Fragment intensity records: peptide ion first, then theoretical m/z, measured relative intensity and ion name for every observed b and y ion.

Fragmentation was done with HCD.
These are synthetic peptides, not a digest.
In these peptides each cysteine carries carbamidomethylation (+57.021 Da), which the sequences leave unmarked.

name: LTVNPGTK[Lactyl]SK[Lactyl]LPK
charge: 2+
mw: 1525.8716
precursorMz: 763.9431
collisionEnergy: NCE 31
productMz: [147.113,215.139,244.166,314.207,357.250,428.250,473.284,501.795,525.303,550.322,557.366,582.325,585.822,607.343,644.398,656.877,683.372,844.514,883.488,945.562,970.520,1002.583,1099.636,1170.636,1213.679,1283.721,1312.747,1413.795]
h: [10,50,74,8,12,17,3,1,2,95,8,1,1,7,17,1,2,12,1,7,6,18,100,2,27,1,3,1]
label: ["y1","b2","y2","b3","y3","b4","y7^2","y8^2","b5","y9^2","y4","b6","b10^2","y10^2","y5","y11^2","b7","y6","b8","y7","b9","y8","y9","b10","y10","b11","y11","y12"]

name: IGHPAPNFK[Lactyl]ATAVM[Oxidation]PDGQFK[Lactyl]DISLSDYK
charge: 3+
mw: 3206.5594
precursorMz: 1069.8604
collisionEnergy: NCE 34
productMz: [147.113,171.113,308.172,310.176,425.203,476.262,512.235,517.775,553.293,603.817,625.319,639.336,712.351,825.435,834.426,842.907,940.462,1034.542,1105.579,1140.578,1206.627,1277.664,1287.647,1376.732,1472.727,1523.767,1587.754,1684.807]
h: [25,9,37,76,18,36,63,34,22,33,26,24,100,37,26,30,57,48,32,50,20,60,46,43,28,31,14,77]
label: ["y1","b2","b3","y2","y3","b5","y4","b9^2","b10^2","b11^2","y5","b12^2","y6","y7","b8","y14^2","y8","b9","b10","y9","b11","b12","y10","b13","y12","b14","y13","y14"]

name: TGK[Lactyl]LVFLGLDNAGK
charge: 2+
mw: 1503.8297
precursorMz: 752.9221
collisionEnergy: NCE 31
productMz: [147.113,159.076,204.134,275.171,359.193,389.214,472.277,501.305,504.241,571.345,617.325,673.888,674.347,718.413,787.431,831.497,888.519,934.499,1033.568,1146.652,1301.710,1346.768]
h: [9,5,6,9,100,18,35,1,14,6,6,1,55,5,33,1,1,62,39,23,1,1]
label: ["y1","b2","y2","y3","b3","y4","b4","b9^2","y5","b5","y6","y12^2","y7","b6","y8","b7","b8","y9","y10","y11","b12","y12"]

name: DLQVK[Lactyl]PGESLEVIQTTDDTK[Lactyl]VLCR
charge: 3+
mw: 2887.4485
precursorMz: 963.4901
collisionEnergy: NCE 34
productMz: [175.119,229.118,357.177,456.245,656.361,684.356,1367.705]
h: [100,46,89,47,33,12,16]
label: ["y1","b2","b3","b4","b5","b12^2","b12"]

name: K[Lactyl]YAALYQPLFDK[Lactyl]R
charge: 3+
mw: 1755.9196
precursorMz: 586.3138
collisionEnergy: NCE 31
productMz: [175.119,319.169,364.187,375.235,391.708,424.237,435.224,455.737,490.262,506.261,619.345,637.330,750.414,782.408,847.467,910.467,975.526,1322.710,1382.699]
h: [10,1,10,58,2,15,19,2,11,17,52,38,16,9,100,8,1,1,1]
label: ["y1","y4^2","b2","y2","b6^2","y6^2","b3","b7^2","y3","b4","b5","y4","y5","b6","y6","b7","y7","y10","b11"]

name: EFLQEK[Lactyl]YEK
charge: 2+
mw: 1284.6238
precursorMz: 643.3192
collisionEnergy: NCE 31
productMz: [147.113,276.155,277.118,320.171,390.202,439.219,448.722,505.264,518.261,578.798,639.335,768.377,896.436,1009.520,1156.589]
h: [43,25,75,1,9,51,9,7,2,2,51,100,73,80,4]
label: ["y1","y2","b2","y4^2","b3","y3","y6^2","y7^2","b4","y8^2","y4","y5","y6","y7","y8"]

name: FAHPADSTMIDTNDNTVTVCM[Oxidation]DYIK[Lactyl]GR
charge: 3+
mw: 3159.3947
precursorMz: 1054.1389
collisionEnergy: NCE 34
productMz: [175.119,232.140,356.172,432.257,545.341,639.289,708.404,823.431,827.368,958.409,1071.493,1186.520,1287.567,1401.610]
h: [57,100,96,81,37,23,65,45,33,60,51,31,20,21]
label: ["y1","y2","b3","y3","y4","b6","y5","y6","b8","b9","b10","b11","b12","b13"]

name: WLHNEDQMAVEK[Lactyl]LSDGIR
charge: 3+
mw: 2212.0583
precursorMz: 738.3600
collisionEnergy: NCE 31
productMz: [175.119,345.224,398.175,437.230,460.251,495.267,527.724,547.283,551.273,660.367,680.315,833.898,860.484,923.401,957.455,963.439,989.526,1054.441,1088.595,1125.478,1224.547,1290.672,1353.589]
h: [100,31,16,5,81,6,10,73,5,42,11,8,34,26,15,10,42,16,44,29,9,7,4]
label: ["y1","y3","b6^2","b3","y4","y8^2","b8^2","y5","b4","y6","b5","b13^2","y7","b7","y16^2","b16^2","y8","b8","y9","b9","b10","y11","b11"]

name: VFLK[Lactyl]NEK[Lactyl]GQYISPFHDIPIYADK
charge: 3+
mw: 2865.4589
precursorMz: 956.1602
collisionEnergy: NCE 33
productMz: [147.113,247.144,262.140,333.177,360.228,410.234,496.240,536.277,658.338,701.854,706.377,819.461,932.467,934.488,1032.526,1071.547,1097.047,1154.068,1218.615,1254.126,1315.668,1402.700,1515.784,1678.848]
h: [16,91,35,27,8,6,43,8,15,14,100,15,20,25,14,24,6,13,8,10,30,46,7,9]
label: ["y1","b2","y2","y3","b3","y7^2","y4","y9^2","y11^2","y12^2","y6","y7","y16^2","y8","y17^2","y9","y18^2","y19^2","y10","y20^2","y11","y12","y13","y14"]

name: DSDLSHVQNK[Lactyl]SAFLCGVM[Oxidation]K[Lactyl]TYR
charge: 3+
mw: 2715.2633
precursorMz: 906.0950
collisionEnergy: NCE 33
productMz: [175.119,203.066,318.093,338.182,393.694,439.230,443.229,471.739,518.209,598.781,639.346,642.297,655.268,677.815,751.350,754.337,786.381,807.892,882.395,885.450,887.907,942.471,996.438,1100.038,1196.554,1283.586,1354.623,1501.692,1614.776]
h: [30,6,14,30,5,33,5,2,3,52,35,17,25,16,6,43,42,2,45,18,1,100,41,3,32,14,29,25,9]
label: ["y1","b2","b3","y2","y5^2","y3","y6^2","y7^2","b5","b10^2","y4","b11^2","b6","b12^2","b13^2","b7","y5","b14^2","b8","y6","b15^2","y7","b9","y17^2","b10","b11","b12","b13","b14"]

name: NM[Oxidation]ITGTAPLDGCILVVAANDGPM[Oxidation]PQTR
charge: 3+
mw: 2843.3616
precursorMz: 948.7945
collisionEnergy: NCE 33
productMz: [175.119,262.086,276.167,373.187,375.170,401.697,404.225,476.217,501.278,533.239,634.286,705.324,802.376,915.460,1030.487,1087.509,1106.048]
h: [18,66,13,2,24,4,4,17,100,3,18,51,2,11,7,48,3]
label: ["y1","b2","y2","y6^2","b3","y7^2","y3","b4","y4","b5","b6","b7","b8","b9","b10","b11","y21^2"]

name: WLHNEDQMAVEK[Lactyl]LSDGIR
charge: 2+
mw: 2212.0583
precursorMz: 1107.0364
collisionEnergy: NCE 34
productMz: [175.119,345.224,437.230,547.283,680.315,957.455,989.526,1088.595,1159.632,1290.672,1418.731,1533.758,1662.800,1776.843]
h: [98,60,23,13,88,26,25,37,25,17,13,100,18,34]
label: ["y1","y3","b3","y5","b5","y16^2","y8","y9","y10","y11","y12","y13","y14","y15"]

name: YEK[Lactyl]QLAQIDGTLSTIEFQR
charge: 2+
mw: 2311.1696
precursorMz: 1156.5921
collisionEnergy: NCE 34
productMz: [175.119,293.113,303.178,493.229,579.289,621.288,734.372,793.420,805.409,880.452,993.536,1094.584,1151.605,1266.632,1379.717,1507.775,1578.812,1691.896]
h: [67,13,11,62,25,15,12,22,13,37,19,14,100,87,63,45,68,15]
label: ["y1","b2","y2","b3","y4","b4","b5","y6","b6","y7","y8","y9","y10","y11","y12","y13","y14","y15"]